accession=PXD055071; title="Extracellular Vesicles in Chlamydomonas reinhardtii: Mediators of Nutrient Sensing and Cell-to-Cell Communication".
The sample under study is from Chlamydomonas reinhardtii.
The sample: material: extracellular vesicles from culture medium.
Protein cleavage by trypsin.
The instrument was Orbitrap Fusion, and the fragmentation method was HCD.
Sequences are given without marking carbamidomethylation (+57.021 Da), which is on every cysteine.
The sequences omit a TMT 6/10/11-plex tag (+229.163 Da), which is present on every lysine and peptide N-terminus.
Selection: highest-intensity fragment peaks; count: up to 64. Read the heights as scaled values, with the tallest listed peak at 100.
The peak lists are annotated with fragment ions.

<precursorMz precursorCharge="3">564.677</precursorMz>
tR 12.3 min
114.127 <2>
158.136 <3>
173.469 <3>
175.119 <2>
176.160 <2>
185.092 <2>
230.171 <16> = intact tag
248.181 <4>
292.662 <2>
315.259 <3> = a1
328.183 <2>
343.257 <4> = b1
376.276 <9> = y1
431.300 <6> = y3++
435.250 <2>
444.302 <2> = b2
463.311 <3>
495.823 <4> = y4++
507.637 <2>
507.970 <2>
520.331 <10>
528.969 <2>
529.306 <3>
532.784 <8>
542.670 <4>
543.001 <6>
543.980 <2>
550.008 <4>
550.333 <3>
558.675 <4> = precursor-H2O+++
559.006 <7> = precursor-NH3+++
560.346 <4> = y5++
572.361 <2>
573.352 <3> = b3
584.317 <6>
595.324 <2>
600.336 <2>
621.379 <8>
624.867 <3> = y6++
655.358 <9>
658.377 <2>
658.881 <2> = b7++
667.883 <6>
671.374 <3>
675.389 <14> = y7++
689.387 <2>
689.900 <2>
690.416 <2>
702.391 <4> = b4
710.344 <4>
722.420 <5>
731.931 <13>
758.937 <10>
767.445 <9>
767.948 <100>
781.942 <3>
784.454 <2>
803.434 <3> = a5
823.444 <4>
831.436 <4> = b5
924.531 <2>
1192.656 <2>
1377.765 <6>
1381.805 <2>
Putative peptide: LTEEEQKK
P(correct): 0.99
Elemental formula: C66[13C]12H133N14[15N]3O23
Calculated monoisotopic mass: 1691.0074 Da
Bond coverage: 6 of 7
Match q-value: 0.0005
Taxon: Chlamydomonas reinhardtii
Neutral mass: 1691.009 Da
Residues the ladder does not order: Q6-K7